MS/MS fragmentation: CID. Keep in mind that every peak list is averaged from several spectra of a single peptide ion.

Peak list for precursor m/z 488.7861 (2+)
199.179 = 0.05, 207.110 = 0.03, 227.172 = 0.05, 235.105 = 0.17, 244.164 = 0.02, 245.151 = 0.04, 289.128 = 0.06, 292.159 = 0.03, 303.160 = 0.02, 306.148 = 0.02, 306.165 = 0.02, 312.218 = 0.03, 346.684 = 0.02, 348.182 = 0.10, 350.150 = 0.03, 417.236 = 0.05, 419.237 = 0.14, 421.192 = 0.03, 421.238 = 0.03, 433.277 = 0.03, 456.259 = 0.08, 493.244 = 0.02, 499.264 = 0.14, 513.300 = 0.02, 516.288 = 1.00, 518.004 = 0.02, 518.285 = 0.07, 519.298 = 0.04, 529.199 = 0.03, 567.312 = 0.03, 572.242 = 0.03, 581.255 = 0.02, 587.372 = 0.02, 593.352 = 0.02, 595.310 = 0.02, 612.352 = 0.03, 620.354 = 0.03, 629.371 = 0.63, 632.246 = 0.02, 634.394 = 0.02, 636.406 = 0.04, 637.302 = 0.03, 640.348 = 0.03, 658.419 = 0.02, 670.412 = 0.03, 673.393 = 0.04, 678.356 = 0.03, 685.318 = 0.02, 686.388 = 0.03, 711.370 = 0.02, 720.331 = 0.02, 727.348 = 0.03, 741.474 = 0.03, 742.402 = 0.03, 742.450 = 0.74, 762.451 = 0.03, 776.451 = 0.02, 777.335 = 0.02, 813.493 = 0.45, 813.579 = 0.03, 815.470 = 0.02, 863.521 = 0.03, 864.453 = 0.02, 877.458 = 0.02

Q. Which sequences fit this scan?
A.
  YALLPIMR	secure

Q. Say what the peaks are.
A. 199.179 (int(LL-28)), 207.110 (a2), 227.172 (int(LL)), 235.105 (b2), 289.128 (y2-17), 306.148 (y2), 348.182 (b3), 419.237 (y3), 499.264 (y4-17), 516.288 (y4), 612.352 (y5-17), 629.371 (y5), 742.450 (y6), 813.493 (y7)

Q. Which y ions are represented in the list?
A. y2, y3, y4, y5, y6 and y7.